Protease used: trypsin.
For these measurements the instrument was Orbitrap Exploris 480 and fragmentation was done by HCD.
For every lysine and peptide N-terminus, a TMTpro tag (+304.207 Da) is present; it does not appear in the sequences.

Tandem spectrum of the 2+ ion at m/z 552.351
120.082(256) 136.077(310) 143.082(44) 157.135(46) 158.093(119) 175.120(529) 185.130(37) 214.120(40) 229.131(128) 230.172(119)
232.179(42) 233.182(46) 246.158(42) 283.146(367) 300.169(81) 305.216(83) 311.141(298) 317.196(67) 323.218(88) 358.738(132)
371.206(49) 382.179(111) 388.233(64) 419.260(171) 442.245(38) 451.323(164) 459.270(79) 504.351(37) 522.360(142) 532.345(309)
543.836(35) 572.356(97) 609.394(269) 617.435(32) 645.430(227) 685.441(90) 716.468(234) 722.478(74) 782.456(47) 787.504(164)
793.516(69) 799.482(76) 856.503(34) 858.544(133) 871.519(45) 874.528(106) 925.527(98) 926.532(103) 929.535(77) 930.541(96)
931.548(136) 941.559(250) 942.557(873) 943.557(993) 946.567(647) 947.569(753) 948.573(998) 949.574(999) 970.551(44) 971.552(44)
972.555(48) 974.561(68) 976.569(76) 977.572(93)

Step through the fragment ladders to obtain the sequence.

A neutral mass of 1102.687 Da follows from the precursor at m/z 552.351 with charge 2+.

y series, reading in from the C-terminus, initial value water plus a proton (19.018):
y1 175.120: +156.102 = R
y2 246.158: +71.038 = A
y3 317.196: +71.038 = A
y4 388.233: +71.037 = A
y5 459.270: +71.037 = A
y6 572.356: +113.086 = L/I
y7 685.441: +113.085 = L/I
From the last y ion up to MH+: 418.25 = N with the terminal +304.21

b ladder, read from the N-terminal end, beginning with a proton (1.007):
b1 419.260: +418.253 = N with the terminal +304.21
b2 532.345: +113.085 = L/I
b3 645.430: +113.085 = L/I
b4 716.468: +71.038 = A
b5 787.504: +71.036 = A
b6 858.544: +71.040 = A
What remains between the final b ion and the whole peptide (MH+, less water)? 227.14 = possibly A + R, or L/I + N, or Q + V (order not shown)

The spectrum is assigned to NLLAAAAR, calculated mass 1102.678 Da. The steps do not tell L from I, so the letters chosen there are not shown by the ladders.

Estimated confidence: confident
Assigned peaks: {"y_1": 175.12, "y_2": 246.16, "y_3": 317.20, "y_4": 388.23, "y_5": 459.27, "y_6": 572.36, "y_7": 685.44, "b_1": 419.26, "b_2": 532.35, "b_3": 645.43, "b_4": 716.47, "b_5": 787.50, "b_6": 858.54, "y_1-NH3": 158.09, "y_2-NH3": 229.13, "y_3-NH3": 300.17, "y_4-NH3": 371.21, "y_5-NH3": 442.25, "a_2": 504.35, "a_3": 617.44, "precursor-NH3^2": 543.84, "int(AAA)": 214.12, "cleaved tag": 305.22}